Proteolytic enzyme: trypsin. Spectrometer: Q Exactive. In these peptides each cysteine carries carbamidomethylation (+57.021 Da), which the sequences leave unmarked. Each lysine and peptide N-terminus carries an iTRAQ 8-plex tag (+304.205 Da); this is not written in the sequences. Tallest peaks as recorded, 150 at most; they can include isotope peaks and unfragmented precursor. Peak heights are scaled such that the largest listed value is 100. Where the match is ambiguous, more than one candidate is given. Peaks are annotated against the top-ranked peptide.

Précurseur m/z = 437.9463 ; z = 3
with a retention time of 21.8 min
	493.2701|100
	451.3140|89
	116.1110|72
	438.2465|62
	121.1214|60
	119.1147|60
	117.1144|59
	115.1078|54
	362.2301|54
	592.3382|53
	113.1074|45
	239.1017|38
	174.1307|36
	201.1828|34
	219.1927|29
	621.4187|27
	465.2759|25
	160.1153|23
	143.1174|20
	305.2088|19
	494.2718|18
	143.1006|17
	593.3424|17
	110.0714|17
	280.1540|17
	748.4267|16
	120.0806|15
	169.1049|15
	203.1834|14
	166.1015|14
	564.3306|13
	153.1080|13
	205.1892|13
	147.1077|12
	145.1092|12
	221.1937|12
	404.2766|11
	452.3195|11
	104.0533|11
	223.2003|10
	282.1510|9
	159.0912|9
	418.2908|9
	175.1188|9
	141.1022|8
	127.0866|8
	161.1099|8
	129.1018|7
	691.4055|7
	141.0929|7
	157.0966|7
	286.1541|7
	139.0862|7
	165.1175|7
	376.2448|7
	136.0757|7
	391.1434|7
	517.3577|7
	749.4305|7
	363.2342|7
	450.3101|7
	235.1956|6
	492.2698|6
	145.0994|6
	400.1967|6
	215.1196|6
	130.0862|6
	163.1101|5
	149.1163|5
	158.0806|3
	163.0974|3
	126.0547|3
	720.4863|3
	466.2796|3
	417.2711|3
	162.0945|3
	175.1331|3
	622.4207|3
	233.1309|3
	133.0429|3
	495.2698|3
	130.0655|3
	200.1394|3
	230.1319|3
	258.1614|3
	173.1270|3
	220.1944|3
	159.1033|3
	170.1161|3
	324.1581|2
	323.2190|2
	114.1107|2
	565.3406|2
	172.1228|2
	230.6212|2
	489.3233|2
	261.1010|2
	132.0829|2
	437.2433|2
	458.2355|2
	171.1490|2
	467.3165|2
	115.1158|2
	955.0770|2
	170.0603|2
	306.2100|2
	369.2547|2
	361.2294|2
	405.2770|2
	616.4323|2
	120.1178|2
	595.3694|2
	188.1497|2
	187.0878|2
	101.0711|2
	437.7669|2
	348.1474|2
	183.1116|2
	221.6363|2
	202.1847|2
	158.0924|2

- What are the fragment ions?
  y1 (451.3140) | y3 (621.4187) | y4 (720.4863) | b1 (362.2301) | b2 (493.2701) | b3 (592.3382) | b4 (691.4055) | b5 (748.4267) | a2 (465.2759) | imm M (104.0533) | cleaved tag (305.2088) | reporter ion (113.1074) | reporter ion (114.1107) | reporter ion (115.1078) | reporter ion (115.1158) | reporter ion (116.1110) | reporter ion (117.1144) | reporter ion (119.1147) | reporter ion (120.1178) | reporter ion (121.1214) | cleaved tag 13C (306.2100) | b1 13C (363.2342) | y1 13C (452.3195) | a2 13C (466.2796) | b2 13C (494.2718) | b3 13C (593.3424) | y3 13C (622.4207) | b5 13C (749.4305)

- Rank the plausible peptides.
  GMVVGIK [good]

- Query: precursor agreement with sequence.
  Calculated m/z: 437.9475; error: -2.6 ppm.

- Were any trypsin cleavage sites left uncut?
  No, none.

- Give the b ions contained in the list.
  b1, b2, b3, b4 and b5.